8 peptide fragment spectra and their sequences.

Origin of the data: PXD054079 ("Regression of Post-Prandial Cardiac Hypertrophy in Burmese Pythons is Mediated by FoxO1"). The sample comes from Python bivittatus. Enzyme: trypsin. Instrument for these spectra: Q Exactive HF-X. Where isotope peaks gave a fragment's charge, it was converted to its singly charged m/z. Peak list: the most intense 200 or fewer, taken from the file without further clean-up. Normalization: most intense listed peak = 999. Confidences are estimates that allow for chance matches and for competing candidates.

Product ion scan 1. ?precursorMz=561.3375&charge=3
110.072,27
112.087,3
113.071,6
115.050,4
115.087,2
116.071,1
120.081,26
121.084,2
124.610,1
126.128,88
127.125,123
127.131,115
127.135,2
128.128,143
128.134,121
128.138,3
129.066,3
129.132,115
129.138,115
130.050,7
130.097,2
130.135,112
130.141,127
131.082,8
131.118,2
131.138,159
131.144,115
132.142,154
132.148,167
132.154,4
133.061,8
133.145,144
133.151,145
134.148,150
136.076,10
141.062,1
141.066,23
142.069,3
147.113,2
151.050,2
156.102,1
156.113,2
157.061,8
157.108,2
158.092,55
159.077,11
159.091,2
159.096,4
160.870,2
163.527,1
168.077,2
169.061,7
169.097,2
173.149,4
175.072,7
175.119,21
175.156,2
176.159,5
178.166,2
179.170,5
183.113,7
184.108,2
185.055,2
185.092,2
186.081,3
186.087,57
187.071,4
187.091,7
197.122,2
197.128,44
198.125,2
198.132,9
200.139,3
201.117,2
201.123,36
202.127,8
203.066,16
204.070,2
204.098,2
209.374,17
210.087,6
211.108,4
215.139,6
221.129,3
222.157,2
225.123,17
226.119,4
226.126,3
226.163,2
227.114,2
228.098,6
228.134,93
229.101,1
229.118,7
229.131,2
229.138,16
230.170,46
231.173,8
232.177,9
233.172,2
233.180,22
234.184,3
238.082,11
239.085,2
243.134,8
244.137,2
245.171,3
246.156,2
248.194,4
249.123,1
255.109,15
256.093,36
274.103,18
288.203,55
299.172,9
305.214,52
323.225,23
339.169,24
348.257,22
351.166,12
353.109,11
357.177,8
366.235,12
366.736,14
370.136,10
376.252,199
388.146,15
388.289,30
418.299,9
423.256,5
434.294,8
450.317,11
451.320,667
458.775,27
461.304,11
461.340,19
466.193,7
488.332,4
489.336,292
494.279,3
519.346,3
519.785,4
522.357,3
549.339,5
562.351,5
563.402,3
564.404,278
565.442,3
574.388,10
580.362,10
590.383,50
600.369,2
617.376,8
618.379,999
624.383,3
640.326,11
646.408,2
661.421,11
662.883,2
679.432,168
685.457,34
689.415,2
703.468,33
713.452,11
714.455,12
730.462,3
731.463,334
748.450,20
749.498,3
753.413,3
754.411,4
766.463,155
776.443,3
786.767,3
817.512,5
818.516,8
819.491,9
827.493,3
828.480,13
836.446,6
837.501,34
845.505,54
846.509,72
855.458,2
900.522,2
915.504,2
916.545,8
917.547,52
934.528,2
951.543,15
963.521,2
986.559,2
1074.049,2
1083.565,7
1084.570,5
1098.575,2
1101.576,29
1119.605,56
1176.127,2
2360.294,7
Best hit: (tmtpro)-AIEINASDIK(tmtpro) (prob. 99%)
Monoisotopic mass: 1680.9907 Da | Species: Python bivittatus | Stretches of unproven order: none
Fragment assignments:
y1 451.320
y1²⁺ 226.163
y2 564.404
y3 679.432
y4 766.463
y5 837.501
y6 951.543
b1 376.252
b2 489.336
b3 618.379
b4 731.463
b5 845.505
b6 916.545
y1-NH3 434.294
y3-H2O 661.421
y4-H2O 748.450
y5-H2O 819.491
b3-H2O 600.369
b4-H2O 713.452
b5-H2O 827.493
b5-NH3 828.480
b8-NH3 1101.576
a1 348.257
a2 461.340
a3 590.383
a4 703.468
a5 817.512
internal-AS-CO 131.082
internal-AS-H2O 141.066
internal-NA-CO 158.092
internal-AS 159.077
internal-SD-CO 175.072
internal-SD-H2O 185.055
internal-NA 186.087
internal-IN-CO 200.139
internal-DI-CO 201.123
internal-SD 203.066
internal-IE-CO 215.139
internal-IE-H2O 225.123
internal-IN 228.134
internal-DI 229.118
internal-IE 243.134
internal-ASD-H2O 256.093
internal-ASD 274.103
internal-INA 299.172
internal-EIN-H2O 339.169
internal-EIN 357.177
internal-NASD 388.146
intact tag 305.214
reporter 126.128
reporter 127.125
reporter 127.131
reporter 127.135
reporter 128.128
reporter 128.134
reporter 128.138
reporter 129.132
reporter 129.138
reporter 130.135
reporter 130.141
reporter 131.138
reporter 131.144
reporter 132.142
reporter 132.148
reporter 132.154
reporter 133.145
reporter 133.151
reporter 134.148
internal-AS-H2O 13C 142.069
internal-NA-CO 13C 159.096
internal-NA 13C 187.091
internal-DI-CO 13C 202.127
internal-SD 13C 204.070
internal-IE-H2O 13C 226.126
internal-IE 13C 244.137

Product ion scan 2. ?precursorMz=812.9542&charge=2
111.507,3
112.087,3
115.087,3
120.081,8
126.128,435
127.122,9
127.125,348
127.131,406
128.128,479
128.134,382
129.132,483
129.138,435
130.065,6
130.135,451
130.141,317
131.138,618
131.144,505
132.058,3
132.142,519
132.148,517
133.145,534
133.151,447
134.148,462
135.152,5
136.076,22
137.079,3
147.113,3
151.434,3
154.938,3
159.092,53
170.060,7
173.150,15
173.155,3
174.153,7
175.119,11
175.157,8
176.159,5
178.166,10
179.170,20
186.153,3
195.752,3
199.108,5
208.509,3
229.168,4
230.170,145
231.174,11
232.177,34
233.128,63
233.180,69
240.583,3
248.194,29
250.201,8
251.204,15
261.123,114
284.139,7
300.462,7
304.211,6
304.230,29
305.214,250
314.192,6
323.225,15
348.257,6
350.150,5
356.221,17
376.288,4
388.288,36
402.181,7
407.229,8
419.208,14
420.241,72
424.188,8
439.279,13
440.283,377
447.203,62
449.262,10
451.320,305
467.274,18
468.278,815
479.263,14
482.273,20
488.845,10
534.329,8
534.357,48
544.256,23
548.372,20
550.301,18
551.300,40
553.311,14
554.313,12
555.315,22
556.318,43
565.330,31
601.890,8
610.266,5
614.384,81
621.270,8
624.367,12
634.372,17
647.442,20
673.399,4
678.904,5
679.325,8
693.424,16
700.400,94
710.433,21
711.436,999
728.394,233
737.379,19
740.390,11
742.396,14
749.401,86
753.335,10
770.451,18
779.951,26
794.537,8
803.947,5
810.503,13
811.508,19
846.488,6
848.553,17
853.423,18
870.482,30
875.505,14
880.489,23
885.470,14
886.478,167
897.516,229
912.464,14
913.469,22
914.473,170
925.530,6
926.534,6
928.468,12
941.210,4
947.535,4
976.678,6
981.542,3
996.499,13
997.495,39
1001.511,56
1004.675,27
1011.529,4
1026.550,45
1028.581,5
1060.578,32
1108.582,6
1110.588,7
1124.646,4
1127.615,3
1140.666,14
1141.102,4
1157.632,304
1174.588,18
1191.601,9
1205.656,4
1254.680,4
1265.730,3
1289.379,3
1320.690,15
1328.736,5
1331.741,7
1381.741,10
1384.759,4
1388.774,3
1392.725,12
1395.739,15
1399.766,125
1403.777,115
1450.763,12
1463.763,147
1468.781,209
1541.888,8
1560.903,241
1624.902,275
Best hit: (tmtpro)-YPYWPYK(tmtpro) (prob. 99%)
Monoisotopic mass: 1623.8946 Da | Species: Python bivittatus | Stretches of unproven order: none
Fragment assignments:
y1 451.320
y2 614.384
y3 711.436
y4 897.516
y4²⁺ 449.262
y5 1060.578
y6 1157.632
b1 468.278
b2 565.330
b3 728.394
b4 914.473
b5 1011.529
b6 1174.588
y3-H2O 693.424
y4-NH3 880.489
a1 440.283
a3 700.400
a4 886.478
precursor-H2O²⁺ 803.947
precursor 1624.902
internal-PY-CO 233.128
internal-PY 261.123
internal-WP 284.139
internal-YW 350.150
internal-PYW 447.203
internal-PYWP 544.256
internal-YWPY 610.266
immonium Y 136.076
immonium W 159.092
intact tag 305.214
reporter 126.128
reporter 127.122
reporter 127.125
reporter 127.131
reporter 128.128
reporter 128.134
reporter 129.132
reporter 129.138
reporter 130.135
reporter 130.141
reporter 131.138
reporter 131.144
reporter 132.142
reporter 132.148
reporter 133.145
reporter 133.151
reporter 134.148
reporter 135.152
immonium Y 13C 137.079

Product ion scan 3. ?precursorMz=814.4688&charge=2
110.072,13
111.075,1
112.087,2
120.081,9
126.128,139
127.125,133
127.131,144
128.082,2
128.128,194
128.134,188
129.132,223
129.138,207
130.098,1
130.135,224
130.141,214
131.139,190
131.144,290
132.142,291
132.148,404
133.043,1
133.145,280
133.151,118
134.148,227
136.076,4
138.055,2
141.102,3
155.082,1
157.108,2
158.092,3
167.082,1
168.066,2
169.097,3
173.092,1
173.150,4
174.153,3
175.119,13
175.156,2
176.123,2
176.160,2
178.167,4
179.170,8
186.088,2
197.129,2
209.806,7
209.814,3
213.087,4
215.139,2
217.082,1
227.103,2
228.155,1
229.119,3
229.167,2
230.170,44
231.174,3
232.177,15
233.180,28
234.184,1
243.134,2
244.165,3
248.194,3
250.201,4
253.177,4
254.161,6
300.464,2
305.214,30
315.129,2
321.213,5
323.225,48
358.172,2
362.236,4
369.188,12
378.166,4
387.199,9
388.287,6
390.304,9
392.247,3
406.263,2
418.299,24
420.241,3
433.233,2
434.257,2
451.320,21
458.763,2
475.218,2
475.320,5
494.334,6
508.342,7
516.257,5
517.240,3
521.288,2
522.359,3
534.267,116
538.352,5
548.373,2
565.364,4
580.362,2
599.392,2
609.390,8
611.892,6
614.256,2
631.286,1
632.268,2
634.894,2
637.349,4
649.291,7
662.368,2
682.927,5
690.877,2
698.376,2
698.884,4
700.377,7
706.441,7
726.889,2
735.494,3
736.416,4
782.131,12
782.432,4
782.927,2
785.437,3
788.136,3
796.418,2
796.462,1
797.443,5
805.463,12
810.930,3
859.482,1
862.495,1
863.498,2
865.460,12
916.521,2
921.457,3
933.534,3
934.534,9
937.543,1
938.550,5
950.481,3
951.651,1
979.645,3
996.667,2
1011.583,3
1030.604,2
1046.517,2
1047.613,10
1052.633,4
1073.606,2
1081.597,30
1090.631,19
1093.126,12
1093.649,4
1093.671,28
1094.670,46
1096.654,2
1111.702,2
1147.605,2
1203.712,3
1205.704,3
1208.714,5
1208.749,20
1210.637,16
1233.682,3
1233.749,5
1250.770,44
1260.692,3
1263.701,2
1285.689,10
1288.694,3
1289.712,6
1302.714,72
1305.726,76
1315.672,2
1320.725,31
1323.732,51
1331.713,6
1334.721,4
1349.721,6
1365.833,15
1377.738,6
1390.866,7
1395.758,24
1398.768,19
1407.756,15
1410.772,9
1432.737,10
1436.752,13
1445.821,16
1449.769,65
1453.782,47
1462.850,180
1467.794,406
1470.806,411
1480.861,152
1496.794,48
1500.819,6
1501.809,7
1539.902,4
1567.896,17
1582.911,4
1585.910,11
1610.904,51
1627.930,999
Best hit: (tmtpro)-LEK(tmtpro)DRPDF (prob. 90%)
Monoisotopic mass: 1626.9227 Da | Species: Python bivittatus | Stretches of unproven order: P6-D7
Fragment assignments:
y3 378.166
y4 534.267
y5 649.291
y6 1081.597
y7 1210.637
b1 418.299
b3 979.645
b4 1094.670
b5 1250.770
b7 1462.850
y4-H2O 516.257
y4-NH3 517.240
y5-H2O 631.286
y5-NH3 632.268
b5-NH3 1233.749
b7-NH3 1445.821
a1 390.304
a3 951.651
precursor-H2O²⁺ 805.463
precursor 1627.930
immonium R-NH3 112.087
immonium F 120.081
intact tag 305.214
reporter 126.128
reporter 127.125
reporter 127.131
reporter 128.128
reporter 128.134
reporter 129.132
reporter 129.138
reporter 130.135
reporter 130.141
reporter 131.139
reporter 131.144
reporter 132.142
reporter 132.148
reporter 133.145
reporter 133.151
reporter 134.148

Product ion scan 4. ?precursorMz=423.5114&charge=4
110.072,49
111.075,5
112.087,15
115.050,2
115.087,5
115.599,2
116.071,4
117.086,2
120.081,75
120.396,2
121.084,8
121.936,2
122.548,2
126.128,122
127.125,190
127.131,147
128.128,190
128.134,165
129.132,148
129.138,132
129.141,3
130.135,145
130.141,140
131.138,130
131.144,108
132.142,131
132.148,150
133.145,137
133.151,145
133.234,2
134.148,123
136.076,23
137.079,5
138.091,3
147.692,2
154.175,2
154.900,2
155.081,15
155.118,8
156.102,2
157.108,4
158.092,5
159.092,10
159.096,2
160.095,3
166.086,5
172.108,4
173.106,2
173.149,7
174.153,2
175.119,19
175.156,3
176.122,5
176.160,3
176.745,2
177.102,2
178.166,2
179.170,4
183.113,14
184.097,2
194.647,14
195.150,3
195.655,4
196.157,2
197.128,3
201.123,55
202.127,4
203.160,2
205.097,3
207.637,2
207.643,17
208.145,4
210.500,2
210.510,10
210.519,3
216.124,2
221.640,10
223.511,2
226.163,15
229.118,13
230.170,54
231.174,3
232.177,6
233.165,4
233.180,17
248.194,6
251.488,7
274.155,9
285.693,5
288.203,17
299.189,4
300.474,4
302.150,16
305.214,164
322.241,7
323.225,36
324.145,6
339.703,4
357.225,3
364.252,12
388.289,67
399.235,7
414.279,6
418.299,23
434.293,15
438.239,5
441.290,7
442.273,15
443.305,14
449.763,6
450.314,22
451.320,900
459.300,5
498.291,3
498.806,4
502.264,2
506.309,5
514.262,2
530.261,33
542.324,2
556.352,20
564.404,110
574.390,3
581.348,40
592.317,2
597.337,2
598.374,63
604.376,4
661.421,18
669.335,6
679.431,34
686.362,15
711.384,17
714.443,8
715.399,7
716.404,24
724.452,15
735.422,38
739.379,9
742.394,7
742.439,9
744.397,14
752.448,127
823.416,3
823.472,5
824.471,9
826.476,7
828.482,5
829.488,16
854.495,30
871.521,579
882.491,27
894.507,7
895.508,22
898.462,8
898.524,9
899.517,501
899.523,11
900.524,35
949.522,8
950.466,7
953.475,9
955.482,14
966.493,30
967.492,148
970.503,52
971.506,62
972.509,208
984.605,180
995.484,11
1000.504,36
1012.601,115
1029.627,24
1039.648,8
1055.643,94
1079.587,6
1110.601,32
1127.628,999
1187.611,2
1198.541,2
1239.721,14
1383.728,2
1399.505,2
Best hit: (tmtpro)-HRPGFLDLK(tmtpro) (prob. 99%)
Monoisotopic mass: 1690.0176 Da | Species: Python bivittatus | Stretches of unproven order: none
Fragment assignments:
y1 451.320
y1²⁺ 226.163
y2 564.404
y3 679.431
y6²⁺ 498.806
b1 442.273
b1²⁺ 221.640
b2 598.374
b4 752.448
b4³⁺ 251.488
b5 899.517
b6 1012.601
b7 1127.628
y1-NH3 434.293
y3-H2O 661.421
b2-NH3 581.348
b3-NH3²⁺ 339.703
b4-NH3 735.422
b5-NH3 882.491
b6-NH3²⁺ 498.291
b7-NH3 1110.601
a1 414.279
a4 724.452
a5 871.521
a6 984.605
internal-PG 155.081
internal-GF-CO 177.102
internal-LD-CO 201.123
internal-GF 205.097
internal-LD 229.118
internal-PGF 302.150
internal-PGFLD 530.261
immonium H 110.072
immonium R-NH3 112.087
immonium F 120.081
intact tag 305.214
reporter 126.128
reporter 127.125
reporter 127.131
reporter 128.128
reporter 128.134
reporter 129.132
reporter 129.138
reporter 129.141
reporter 130.135
reporter 130.141
reporter 131.138
reporter 131.144
reporter 132.142
reporter 132.148
reporter 133.145
reporter 133.151
reporter 134.148
immonium H 13C 111.075
immonium F 13C 121.084
internal-LD-CO 13C 202.127
b5 13C 900.524

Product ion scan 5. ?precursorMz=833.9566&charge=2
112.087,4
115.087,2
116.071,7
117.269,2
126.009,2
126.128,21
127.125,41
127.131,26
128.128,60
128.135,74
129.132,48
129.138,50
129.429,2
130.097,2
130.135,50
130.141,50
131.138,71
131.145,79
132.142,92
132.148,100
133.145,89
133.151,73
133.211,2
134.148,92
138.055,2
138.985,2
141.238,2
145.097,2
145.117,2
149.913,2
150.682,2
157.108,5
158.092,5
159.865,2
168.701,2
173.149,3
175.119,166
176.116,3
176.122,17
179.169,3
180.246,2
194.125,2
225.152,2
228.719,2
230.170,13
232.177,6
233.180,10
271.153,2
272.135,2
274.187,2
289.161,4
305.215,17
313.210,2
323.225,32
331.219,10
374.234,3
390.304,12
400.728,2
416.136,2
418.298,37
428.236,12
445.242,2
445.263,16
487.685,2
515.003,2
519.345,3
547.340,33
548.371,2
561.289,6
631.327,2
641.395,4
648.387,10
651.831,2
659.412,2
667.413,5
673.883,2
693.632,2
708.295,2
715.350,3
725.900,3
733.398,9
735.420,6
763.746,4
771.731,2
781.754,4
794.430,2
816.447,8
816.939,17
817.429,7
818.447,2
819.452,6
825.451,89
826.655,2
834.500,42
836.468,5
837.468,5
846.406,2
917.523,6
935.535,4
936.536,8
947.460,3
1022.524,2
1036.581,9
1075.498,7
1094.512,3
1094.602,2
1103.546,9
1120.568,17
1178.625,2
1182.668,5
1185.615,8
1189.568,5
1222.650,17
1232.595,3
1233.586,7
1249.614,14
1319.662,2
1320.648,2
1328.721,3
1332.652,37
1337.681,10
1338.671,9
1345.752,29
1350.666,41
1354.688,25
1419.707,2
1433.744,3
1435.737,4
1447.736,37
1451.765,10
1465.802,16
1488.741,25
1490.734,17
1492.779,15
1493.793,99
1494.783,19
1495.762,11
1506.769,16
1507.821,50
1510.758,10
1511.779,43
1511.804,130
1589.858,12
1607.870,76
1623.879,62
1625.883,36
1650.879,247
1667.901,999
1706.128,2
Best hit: (tmtpro)-IETSTVTGENRR (prob. 90%)
Monoisotopic mass: 1665.8971 Da | Species: Python bivittatus | Stretches of unproven order: G8-E9
Fragment assignments:
y1 175.119
y2 331.219
y3 445.263
y5 631.327
y10 1120.568
y11 1249.614
b1 418.298
b2 547.340
b3 648.387
b4 735.420
b5 836.468
b6 935.535
b7 1036.581
b9 1222.650
b11 1492.779
y1-H2O 157.108
y1-NH3 158.092
y2-H2O 313.210
y3-NH3 428.236
y6-NH3 715.350
y10-NH3 1103.546
y11-NH3 1232.595
b6-H2O 917.523
b10-NH3 1319.662
a1 390.304
a2 519.345
immonium R-NH3 112.087
intact tag 305.215
reporter 126.128
reporter 127.125
reporter 127.131
reporter 128.128
reporter 128.135
reporter 129.132
reporter 129.138
reporter 130.135
reporter 130.141
reporter 131.138
reporter 131.145
reporter 132.142
reporter 132.148
reporter 133.145
reporter 133.151
reporter 134.148
y1 13C 176.122
b5 13C 837.468

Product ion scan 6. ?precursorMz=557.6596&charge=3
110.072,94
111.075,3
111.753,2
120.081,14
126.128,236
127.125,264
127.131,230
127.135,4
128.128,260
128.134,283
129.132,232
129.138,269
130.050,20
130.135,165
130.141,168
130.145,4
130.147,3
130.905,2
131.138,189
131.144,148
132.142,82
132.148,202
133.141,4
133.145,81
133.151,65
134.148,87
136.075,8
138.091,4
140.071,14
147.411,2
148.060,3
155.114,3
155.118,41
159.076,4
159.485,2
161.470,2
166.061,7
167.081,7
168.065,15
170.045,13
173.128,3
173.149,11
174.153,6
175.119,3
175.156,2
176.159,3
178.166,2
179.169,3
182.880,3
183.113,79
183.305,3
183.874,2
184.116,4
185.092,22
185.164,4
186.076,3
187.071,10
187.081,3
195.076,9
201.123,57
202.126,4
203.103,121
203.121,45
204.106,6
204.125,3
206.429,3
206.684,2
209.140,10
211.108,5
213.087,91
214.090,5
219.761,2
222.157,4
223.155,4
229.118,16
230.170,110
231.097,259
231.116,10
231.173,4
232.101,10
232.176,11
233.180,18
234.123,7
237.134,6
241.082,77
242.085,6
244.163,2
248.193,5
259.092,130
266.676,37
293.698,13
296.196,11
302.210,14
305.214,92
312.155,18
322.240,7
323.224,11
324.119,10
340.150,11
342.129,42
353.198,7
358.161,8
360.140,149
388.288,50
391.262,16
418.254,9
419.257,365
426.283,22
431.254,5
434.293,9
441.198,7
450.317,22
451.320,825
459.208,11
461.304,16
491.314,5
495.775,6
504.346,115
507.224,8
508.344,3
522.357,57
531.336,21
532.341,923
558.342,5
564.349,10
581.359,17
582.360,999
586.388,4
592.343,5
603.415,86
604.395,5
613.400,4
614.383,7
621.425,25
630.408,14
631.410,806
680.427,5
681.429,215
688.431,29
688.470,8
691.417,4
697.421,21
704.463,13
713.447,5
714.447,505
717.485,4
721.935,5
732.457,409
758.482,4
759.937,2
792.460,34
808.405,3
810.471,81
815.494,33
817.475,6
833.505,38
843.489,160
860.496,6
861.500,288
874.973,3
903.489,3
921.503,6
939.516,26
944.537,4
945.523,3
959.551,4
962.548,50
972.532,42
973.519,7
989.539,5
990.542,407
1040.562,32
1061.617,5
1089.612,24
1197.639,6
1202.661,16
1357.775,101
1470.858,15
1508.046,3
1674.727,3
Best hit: (tmtpro)-NLVTEEVMK(tmtpro) (prob. 99%)
Monoisotopic mass: 1669.9570 Da | Species: Python bivittatus | Stretches of unproven order: none
Fragment assignments:
y1 451.320
y2 582.360
y3 681.429
y4 810.471
y5 939.516
y6 1040.562
b1 419.257
b2 532.341
b3 631.410
b4 732.457
b5 861.500
b6 990.542
b7 1089.612
y1-NH3 434.293
y2-H2O 564.349
y4-H2O 792.460
y5-H2O 921.503
b3-H2O 613.400
b3-NH3 614.383
b4-H2O 714.447
b5-H2O 843.489
b6-H2O 972.532
b6-NH3 973.519
a1 391.262
a2 504.346
a3 603.415
a4 704.463
a5 833.505
a6 962.548
a7 1061.617
internal-VT-CO 173.128
internal-VT-H2O 183.113
internal-VT 201.123
internal-TE-CO 203.103
internal-VM-CO 203.121
internal-EV-H2O 211.108
internal-TE-H2O 213.087
internal-EV 229.118
internal-TE 231.097
internal-VM 231.116
internal-EE-H2O 241.082
internal-EE 259.092
internal-EEV-H2O 340.150
internal-TEE-H2O 342.129
internal-EEV 358.161
internal-TEE 360.140
internal-VTEE 459.208
intact tag 305.214
reporter 126.128
reporter 127.125
reporter 127.131
reporter 127.135
reporter 128.128
reporter 128.134
reporter 129.132
reporter 129.138
reporter 130.135
reporter 130.141
reporter 130.145
reporter 130.147
reporter 131.138
reporter 131.144
reporter 132.142
reporter 132.148
reporter 133.141
reporter 133.145
reporter 133.151
reporter 134.148
internal-VT-H2O 13C 184.116
internal-VT 13C 202.126
internal-TE-CO 13C 204.106
internal-VM-CO 13C 204.125
internal-TE-H2O 13C 214.090
internal-TE 13C 232.101
internal-EE-H2O 13C 242.085

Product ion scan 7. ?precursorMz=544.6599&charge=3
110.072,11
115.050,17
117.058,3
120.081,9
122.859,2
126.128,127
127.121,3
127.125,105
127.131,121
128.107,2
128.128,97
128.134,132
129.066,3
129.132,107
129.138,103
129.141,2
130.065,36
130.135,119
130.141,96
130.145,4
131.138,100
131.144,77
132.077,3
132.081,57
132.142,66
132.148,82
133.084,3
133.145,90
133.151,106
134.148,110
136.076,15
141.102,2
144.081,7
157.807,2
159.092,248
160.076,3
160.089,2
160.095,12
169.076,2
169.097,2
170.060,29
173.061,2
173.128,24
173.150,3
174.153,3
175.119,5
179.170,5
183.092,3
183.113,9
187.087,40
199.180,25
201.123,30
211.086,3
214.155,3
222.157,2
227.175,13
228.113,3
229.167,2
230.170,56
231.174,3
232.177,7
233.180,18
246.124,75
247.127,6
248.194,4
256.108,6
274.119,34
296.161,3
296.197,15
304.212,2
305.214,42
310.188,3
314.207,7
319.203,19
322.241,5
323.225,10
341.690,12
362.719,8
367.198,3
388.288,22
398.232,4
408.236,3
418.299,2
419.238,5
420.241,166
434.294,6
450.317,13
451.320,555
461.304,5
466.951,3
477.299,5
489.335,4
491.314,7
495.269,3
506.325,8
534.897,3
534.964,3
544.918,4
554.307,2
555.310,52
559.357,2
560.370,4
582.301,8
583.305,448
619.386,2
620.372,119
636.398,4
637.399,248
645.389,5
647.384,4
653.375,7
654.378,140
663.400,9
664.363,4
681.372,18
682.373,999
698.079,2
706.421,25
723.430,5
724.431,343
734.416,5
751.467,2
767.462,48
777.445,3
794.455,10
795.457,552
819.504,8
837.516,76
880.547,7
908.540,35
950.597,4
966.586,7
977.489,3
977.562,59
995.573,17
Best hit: (tmtpro)-DYVIISWK(tmtpro) (prob. 99%)
Monoisotopic mass: 1630.9580 Da | Species: Python bivittatus | Stretches of unproven order: none
Fragment assignments:
y1 451.320
y2 637.399
y2²⁺ 319.203
y3 724.431
y3²⁺ 362.719
y4 837.516
y5 950.597
b1 420.241
b2 583.305
b3 682.373
b4 795.457
b5 908.540
b6 995.573
y1-NH3 434.294
y2-H2O 619.386
y2-NH3 620.372
y3-H2O 706.421
y4-H2O 819.504
b3-H2O 664.363
b4-H2O 777.445
b6-H2O 977.562
a2 555.310
a3 654.378
a4 767.462
a5 880.547
internal-IS-CO 173.128
internal-IS-H2O 183.113
internal-II-CO 199.180
internal-IS 201.123
internal-II 227.175
internal-SW-CO 246.124
internal-SW-H2O 256.108
internal-SW 274.119
internal-IIS-H2O 296.197
internal-IIS 314.207
immonium Y 136.076
immonium W 159.092
intact tag 305.214
reporter 126.128
reporter 127.121
reporter 127.125
reporter 127.131
reporter 128.128
reporter 128.134
reporter 129.132
reporter 129.138
reporter 129.141
reporter 130.135
reporter 130.141
reporter 130.145
reporter 131.138
reporter 131.144
reporter 132.142
reporter 132.148
reporter 133.145
reporter 133.151
reporter 134.148
immonium W 13C 160.095
internal-SW-CO 13C 247.127

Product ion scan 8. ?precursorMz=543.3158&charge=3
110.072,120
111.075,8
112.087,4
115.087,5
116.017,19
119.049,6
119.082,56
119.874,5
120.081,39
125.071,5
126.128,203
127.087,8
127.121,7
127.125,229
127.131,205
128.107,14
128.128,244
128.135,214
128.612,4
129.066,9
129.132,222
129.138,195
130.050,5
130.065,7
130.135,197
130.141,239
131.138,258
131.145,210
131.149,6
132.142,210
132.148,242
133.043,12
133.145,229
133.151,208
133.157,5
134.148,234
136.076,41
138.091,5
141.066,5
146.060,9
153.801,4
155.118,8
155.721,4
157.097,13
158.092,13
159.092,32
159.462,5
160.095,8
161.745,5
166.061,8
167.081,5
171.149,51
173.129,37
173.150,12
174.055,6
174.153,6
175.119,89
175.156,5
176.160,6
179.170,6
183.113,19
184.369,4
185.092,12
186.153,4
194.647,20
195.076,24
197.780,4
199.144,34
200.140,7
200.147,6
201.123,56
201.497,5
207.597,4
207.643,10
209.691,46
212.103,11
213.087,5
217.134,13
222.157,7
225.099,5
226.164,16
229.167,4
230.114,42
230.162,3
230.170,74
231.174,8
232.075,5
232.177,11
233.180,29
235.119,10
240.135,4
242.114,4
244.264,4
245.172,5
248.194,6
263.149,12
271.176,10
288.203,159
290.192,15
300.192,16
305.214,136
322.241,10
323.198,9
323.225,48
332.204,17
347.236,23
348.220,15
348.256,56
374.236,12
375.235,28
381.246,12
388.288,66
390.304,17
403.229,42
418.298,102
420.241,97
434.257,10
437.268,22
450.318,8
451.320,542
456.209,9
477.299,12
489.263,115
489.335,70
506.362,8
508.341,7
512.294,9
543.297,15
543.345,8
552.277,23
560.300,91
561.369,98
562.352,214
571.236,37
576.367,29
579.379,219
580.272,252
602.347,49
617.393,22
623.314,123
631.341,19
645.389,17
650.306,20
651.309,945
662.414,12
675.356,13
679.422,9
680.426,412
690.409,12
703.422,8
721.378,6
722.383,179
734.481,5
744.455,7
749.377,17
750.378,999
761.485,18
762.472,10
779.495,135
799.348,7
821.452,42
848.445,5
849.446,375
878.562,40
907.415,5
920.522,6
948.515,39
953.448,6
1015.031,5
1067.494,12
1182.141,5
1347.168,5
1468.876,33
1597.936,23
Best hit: (tmtpro)-DC(cam)AVVVTQK(tmtpro) (prob. 99%)
Monoisotopic mass: 1626.9260 Da | Species: Python bivittatus | Stretches of unproven order: none
Fragment assignments:
y1 451.320
y1²⁺ 226.164
y2 579.379
y2²⁺ 290.192
y3 680.426
y4 779.495
y5 878.562
b1 420.241
b2 580.272
b3 651.309
b4 750.378
b5 849.446
b6 948.515
y2-H2O 561.369
y2-NH3 562.352
y3-H2O 662.414
y3-NH3²⁺ 332.204
y4-H2O 761.485
y4-NH3 762.472
y4-H2O²⁺ 381.246
a2 552.277
a3 623.314
a4 722.383
a5 821.452
a6 920.522
internal-VV-CO 171.149
internal-VT-CO 173.129
internal-VT-H2O 183.113
internal-VV 199.144
internal-VT 201.123
internal-TQ-H2O 212.103
internal-TQ 230.114
internal-C(cam)A 232.075
internal-VVT 300.192
immonium C(cam) 133.043
intact tag 305.214
reporter 126.128
reporter 127.121
reporter 127.125
reporter 127.131
reporter 128.128
reporter 128.135
reporter 129.132
reporter 129.138
reporter 130.135
reporter 130.141
reporter 131.138
reporter 131.145
reporter 131.149
reporter 132.142
reporter 132.148
reporter 133.145
reporter 133.151
reporter 133.157
reporter 134.148
internal-VV 13C 200.147